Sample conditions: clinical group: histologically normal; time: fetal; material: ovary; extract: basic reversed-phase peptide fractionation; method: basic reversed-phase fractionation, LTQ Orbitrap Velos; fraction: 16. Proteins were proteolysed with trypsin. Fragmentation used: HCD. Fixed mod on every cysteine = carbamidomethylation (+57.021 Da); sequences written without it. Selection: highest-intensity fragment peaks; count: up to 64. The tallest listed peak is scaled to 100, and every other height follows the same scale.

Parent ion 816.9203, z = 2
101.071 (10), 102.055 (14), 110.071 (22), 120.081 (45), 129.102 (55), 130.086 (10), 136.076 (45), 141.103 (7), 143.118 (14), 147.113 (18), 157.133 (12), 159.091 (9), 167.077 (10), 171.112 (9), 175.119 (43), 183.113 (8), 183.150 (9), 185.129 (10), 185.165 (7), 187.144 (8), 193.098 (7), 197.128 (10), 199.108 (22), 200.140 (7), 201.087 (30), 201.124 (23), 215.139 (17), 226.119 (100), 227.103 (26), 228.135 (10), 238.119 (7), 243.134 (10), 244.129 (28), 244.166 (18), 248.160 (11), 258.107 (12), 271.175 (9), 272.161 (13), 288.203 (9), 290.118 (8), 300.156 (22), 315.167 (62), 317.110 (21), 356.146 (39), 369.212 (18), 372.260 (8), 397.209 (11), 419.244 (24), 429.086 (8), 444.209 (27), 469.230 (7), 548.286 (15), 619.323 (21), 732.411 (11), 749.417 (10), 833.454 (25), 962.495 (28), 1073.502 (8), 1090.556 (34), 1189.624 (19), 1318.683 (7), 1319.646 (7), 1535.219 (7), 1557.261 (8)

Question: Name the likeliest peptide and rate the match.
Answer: [Carbamyl]-TVAEVQETLAEMIR, firm, 99%

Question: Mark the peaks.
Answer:
  175.119 y1
  288.203 y2
  419.244 y3
  548.286 y4
  619.323 y5
  732.411 y6
  833.454 y7
  962.495 y8
  1090.556 y9
  1189.624 y10
  244.129 b2
  315.167 b3
  444.209 b4
  271.175 y2-17
  226.119 b2-18
  300.156 int(VAE)
  101.071 Q immonium
  102.055 E immonium